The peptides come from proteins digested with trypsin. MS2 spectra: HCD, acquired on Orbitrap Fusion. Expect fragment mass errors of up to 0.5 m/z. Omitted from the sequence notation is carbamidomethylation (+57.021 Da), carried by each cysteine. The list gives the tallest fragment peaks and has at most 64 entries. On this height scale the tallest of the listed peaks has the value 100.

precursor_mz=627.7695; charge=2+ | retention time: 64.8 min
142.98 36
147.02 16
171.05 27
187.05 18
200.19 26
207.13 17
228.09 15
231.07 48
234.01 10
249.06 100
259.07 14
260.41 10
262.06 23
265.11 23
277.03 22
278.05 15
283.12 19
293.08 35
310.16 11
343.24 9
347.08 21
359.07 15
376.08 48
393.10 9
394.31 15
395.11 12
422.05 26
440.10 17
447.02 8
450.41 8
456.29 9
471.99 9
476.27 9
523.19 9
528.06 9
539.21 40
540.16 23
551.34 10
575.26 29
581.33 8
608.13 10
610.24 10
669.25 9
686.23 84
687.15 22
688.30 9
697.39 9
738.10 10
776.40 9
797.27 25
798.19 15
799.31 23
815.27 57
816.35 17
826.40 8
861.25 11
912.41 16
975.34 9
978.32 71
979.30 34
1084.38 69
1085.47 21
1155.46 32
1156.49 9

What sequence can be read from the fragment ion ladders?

Precursor neutral mass is 1253.524 Da (m/z 627.7695, charge state 2+).

In the y series, reading runs from the C-terminus and begins at water plus a proton (19.018):
y1 147.02: +128.00 = K/Q
y2 262.06: +115.04 = D
y3 376.08: +114.02 = N
y4 539.21: +163.13 = Y
y5 686.23: +147.02 = F
y6 815.27: +129.04 = E
y7 978.32: +163.05 = Y
Delta (MH+ - last y): 276.21 = a gap (could be E + F, or E + M(+15.99), or L/I + Y, in either order)

b series, read from the N-terminus, beginning at a proton (1.007):
b2 277.03: +276.02 = a gap (could be E + F, or E + M(+15.99), or L/I + Y, in either order)
b3 440.10: +163.07 = Y

Putting the steps together: <276.02>YEFYND(K/Q). This is not a full sequence.

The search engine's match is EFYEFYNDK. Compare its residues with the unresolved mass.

276.02 = EF (calculated 276.111)
Total: 1253.524 Da calculated, 1253.524 Da from the precursor.

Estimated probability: 99%
Assignments: 147.02 y(1), 249.06 a(2), 259.07 b(2)-H2O, 262.06 y(2), 277.03 b(2), 359.07 y(3)-NH3, 376.08 y(3), 422.05 b(3)-H2O, 440.10 b(3), 539.21 y(4), 669.25 y(5)-NH3, 686.23 y(5), 687.15 y(5) isotope, 797.27 y(6)-H2O, 798.19 y(6)-H2O isotope, 815.27 y(6), 816.35 y(6) isotope, 861.25 b(6)-H2O, 975.34 b(7)-H2O, 978.32 y(7), 979.30 y(7) isotope